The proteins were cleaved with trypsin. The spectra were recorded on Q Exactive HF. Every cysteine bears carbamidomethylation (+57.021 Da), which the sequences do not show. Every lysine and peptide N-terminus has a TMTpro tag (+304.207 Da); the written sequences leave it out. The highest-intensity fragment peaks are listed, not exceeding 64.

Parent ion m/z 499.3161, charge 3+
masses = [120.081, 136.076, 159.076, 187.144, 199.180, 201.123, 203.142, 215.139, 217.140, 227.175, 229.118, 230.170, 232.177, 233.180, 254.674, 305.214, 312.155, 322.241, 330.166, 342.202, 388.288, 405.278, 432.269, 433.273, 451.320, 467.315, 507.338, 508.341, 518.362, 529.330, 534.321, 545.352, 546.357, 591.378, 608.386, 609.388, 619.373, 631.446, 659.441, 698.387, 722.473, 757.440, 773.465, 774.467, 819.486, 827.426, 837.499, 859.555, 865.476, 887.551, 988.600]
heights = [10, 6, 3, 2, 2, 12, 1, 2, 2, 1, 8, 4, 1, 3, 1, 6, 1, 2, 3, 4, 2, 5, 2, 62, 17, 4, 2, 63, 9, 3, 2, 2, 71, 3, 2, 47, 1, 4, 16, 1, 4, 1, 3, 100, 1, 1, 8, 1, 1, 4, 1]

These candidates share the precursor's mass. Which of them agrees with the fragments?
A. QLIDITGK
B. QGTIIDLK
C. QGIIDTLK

Selected: A, QLIDITGK.

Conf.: secure, 99%
Assignments: y1 at 451.320 | y2 at 508.341 | y2(2+) at 254.674 | y3 at 609.388 | y4 at 722.473 | y5 at 837.499 | b1 at 433.273 | b2 at 546.357 | b3 at 659.441 | b4 at 774.467 | b5 at 887.551 | b6 at 988.600 | y3-H2O at 591.378 | y5-H2O at 819.486 | b2-NH3 at 529.330 | b4-NH3 at 757.440 | a1 at 405.278 | a2 at 518.362 | a3 at 631.446 | a5 at 859.555 | internal TG at 159.076 | internal IT-CO at 187.144 | internal LI-CO at 199.180 | internal ID-CO at 201.123 | internal IT at 215.139 | internal LI at 227.175 | internal ID at 229.118 | internal DIT-H2O at 312.155 | internal DIT at 330.166 | internal LID at 342.202 | intact tag at 305.214